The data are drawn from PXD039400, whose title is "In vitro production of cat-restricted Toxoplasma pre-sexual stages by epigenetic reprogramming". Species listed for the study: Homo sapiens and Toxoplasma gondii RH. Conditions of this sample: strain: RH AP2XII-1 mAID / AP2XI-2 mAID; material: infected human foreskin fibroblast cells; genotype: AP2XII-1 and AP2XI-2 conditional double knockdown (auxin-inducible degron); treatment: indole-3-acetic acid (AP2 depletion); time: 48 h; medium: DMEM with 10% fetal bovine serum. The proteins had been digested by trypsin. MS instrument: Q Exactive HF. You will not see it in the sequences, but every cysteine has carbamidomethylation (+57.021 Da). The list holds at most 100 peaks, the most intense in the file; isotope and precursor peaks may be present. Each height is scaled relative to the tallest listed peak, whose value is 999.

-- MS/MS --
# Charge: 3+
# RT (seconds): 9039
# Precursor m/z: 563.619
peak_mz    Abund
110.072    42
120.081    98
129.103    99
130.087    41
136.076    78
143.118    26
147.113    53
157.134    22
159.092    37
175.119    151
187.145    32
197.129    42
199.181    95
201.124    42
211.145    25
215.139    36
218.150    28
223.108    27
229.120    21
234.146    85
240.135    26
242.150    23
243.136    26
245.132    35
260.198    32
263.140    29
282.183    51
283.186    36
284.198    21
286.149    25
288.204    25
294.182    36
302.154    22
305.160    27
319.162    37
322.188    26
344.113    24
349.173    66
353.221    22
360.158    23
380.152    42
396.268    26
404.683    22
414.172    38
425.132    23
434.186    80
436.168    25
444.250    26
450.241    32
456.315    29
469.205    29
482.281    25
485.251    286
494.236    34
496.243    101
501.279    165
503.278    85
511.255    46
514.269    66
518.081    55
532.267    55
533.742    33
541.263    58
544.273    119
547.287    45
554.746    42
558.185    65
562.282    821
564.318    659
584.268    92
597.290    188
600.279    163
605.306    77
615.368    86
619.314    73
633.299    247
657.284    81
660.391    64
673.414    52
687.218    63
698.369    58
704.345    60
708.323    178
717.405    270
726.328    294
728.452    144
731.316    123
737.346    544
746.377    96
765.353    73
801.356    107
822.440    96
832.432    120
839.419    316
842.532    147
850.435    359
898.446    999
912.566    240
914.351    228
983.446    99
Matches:
1) KQTYTDILETFDSK: 0.99
Mods: none
Formula: C75H117N17O27
Calculated mass: 1687.8305 Da
Cleavages seen: 8 of 13
Neutral mass: 1687.835 Da
Peak assignments: 147.113 y1 | 234.146 y2 | 349.173 y3 | 496.243 y4 | 597.290 y5 | 726.328 y6 | 839.419 y7 | 737.346 b6 | 850.435 b7 | 129.103 y1-H2O | 130.087 y1-NH3 | 708.323 y6-H2O | 240.135 b2-NH3 | 822.440 a7 | 120.081 immonium F | 136.076 immonium Y